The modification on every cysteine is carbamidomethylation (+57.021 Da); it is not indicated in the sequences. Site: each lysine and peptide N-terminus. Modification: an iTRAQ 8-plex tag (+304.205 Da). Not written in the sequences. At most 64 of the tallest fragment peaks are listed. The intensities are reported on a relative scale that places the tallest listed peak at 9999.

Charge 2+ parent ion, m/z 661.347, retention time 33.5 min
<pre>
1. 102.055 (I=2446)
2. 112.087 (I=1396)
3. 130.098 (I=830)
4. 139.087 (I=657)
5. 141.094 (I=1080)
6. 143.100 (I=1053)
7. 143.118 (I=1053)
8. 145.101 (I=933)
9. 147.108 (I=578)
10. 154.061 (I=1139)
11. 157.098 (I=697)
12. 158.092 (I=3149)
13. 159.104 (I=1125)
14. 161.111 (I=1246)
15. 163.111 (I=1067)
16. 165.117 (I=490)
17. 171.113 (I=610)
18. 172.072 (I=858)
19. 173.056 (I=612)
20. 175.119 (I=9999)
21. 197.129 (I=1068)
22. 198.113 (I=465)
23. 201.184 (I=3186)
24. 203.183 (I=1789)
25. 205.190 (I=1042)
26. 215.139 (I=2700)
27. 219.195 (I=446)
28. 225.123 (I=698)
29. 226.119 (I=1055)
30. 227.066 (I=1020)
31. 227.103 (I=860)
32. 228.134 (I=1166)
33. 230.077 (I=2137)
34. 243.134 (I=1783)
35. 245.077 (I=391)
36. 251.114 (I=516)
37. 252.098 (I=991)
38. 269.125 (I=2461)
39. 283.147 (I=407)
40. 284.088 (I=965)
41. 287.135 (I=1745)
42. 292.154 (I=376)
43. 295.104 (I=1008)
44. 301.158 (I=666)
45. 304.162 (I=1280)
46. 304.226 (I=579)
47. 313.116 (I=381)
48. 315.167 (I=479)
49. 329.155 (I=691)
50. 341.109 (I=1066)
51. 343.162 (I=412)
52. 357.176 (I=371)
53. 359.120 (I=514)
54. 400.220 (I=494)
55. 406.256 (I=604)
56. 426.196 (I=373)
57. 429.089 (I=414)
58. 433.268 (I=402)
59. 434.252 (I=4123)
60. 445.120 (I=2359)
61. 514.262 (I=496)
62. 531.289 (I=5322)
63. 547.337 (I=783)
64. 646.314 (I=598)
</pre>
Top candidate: ELEDGGLER
How sure: high
Elemental formula: C48[13C]7H92N15[15N]O21
Explained intensity: 45%
Neutral mass: 1320.679 Da
Assignments: y1 = 175.12, y5 = 531.29, b1 = 434.25, y1-NH3 = 158.09, immonium E = 102.06, int DGG = 230.08, y2-NH3 = 287.14, immonium R-NH3 = 112.09, y2 = 304.16, int GGL = 228.13, b2 = 547.34, a1 = 406.26, y6 = 646.31, int EDGG = 359.12, y5-NH3 = 514.26, y3-NH3 = 400.22, int DGGL = 343.16, int GGLE = 357.18

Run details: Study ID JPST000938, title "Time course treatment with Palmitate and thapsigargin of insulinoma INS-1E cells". The sample derives from Rattus rattus. Recorded for this sample: material: INS-1E insulinoma cells; strain: INS-1E. Digested with trypsin. Mass spectrometer LTQ Orbitrap Velos, fragmentation HCD.